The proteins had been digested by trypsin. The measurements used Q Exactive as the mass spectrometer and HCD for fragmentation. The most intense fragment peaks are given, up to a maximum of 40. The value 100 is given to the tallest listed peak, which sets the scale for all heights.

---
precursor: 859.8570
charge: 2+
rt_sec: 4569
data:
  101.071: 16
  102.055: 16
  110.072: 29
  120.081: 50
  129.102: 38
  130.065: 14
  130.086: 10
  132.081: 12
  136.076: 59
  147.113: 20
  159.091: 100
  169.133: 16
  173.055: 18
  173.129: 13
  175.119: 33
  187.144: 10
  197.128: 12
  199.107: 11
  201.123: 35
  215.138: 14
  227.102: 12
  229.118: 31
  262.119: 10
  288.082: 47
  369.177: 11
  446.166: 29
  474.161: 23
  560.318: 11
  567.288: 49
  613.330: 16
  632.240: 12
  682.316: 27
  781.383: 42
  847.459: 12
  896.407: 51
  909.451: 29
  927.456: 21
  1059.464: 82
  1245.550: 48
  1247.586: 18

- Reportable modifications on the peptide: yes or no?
  Yes, modified as follows: deamidation on N1.

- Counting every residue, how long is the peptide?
  13 residues in total.

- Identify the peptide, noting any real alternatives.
  * N[Deamidated]GDWWYDVDTYQR (prob. 98%)

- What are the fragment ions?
  101.071 (Imm-Q), 136.076 (Imm-Y), 159.091 (Imm-W), 173.055 (b2), 175.119 (y1), 288.082 (b3), 446.166 (a4), 474.161 (b4), 567.288 (y4), 682.316 (y5), 781.383 (y6), 896.407 (y7), 1059.464 (y8), 1245.550 (y9)